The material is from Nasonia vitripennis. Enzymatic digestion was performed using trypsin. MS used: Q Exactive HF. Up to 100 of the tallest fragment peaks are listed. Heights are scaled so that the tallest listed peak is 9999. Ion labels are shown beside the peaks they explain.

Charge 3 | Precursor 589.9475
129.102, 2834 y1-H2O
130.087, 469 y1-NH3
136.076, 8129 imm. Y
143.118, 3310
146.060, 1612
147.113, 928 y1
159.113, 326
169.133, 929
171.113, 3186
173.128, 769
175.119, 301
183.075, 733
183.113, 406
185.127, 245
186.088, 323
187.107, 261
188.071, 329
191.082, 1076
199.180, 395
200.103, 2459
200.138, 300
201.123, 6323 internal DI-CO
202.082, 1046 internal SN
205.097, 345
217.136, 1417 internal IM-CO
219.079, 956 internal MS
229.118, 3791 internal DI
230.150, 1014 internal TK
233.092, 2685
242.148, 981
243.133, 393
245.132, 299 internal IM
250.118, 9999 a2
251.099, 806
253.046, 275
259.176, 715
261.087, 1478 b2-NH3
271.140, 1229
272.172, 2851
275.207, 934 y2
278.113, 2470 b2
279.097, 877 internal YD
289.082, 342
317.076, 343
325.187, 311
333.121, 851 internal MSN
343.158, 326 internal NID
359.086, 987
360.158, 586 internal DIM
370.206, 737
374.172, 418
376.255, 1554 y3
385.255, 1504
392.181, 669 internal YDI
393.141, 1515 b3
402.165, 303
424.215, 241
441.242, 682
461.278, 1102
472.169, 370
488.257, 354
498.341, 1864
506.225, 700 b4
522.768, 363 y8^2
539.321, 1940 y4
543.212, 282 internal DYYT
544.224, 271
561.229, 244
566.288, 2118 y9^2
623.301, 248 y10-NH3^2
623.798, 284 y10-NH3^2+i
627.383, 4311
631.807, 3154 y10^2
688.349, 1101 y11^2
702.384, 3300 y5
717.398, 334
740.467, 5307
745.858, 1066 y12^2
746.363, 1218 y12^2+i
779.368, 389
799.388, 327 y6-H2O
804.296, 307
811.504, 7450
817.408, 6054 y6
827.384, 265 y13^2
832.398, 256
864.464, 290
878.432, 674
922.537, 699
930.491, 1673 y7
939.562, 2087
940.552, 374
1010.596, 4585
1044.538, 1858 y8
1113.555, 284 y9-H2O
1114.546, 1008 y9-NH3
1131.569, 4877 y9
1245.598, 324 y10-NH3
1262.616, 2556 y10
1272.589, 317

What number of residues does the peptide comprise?
The peptide has 14 residues.

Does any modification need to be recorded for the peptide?
The answer is no.

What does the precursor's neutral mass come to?
(m/z − 1.00728) × 3 = 1766.821 Da.

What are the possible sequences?
NYDIMSNIDYYTKK
Match confidence: 0.99
Probably mixed in: AVAQALEIIPR, 2+, precursor 590.86. Ions: b2 171.11, y1 175.12, b3 242.15, y2 272.17, b4 370.21, y3 385.26, b5 441.24, y4 498.34, y5 627.38, y6 740.47, y7 811.50, y8 939.56, y9 1010.60